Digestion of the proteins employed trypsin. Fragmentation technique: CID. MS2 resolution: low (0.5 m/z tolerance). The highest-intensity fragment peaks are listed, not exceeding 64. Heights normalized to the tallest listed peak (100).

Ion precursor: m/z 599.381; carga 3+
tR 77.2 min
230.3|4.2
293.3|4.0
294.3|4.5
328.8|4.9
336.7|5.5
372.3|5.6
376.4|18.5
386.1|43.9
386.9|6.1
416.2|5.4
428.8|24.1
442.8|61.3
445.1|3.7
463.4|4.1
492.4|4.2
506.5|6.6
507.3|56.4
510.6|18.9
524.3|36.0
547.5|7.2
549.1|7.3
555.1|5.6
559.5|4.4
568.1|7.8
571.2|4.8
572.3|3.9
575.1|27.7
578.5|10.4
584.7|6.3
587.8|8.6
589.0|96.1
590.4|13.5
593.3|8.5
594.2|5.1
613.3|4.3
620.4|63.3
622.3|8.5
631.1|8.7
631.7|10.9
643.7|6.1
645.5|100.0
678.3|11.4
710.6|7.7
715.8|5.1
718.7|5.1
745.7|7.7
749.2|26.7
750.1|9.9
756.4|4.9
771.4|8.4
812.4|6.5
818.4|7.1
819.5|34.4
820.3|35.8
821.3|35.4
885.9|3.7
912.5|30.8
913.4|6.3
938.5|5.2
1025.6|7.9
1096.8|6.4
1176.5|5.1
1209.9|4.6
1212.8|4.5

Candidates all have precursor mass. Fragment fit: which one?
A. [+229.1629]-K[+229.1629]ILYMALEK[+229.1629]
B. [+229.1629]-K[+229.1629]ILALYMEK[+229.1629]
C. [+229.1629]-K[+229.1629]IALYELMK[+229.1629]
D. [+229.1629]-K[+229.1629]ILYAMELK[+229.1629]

C ([+229.1629]-K[+229.1629]IALYELMK[+229.1629]). Matched b and y fragment ions: 9 for A, 10 for B, 19 for C and 11 for D.

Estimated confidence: confident
Annotated peaks: 376.4 y1, 507.3 y2, 620.4 y3, 912.5 y5, 1025.6 y6, 1096.8 y7, 1209.9 y8, 294.3 b1²⁺, 771.4 b3, 386.1 b3²⁺, 442.8 b4²⁺, 524.3 b5²⁺, 589.0 b6²⁺, 645.5 b7²⁺, 559.5 a1, 913.4 y5 iso1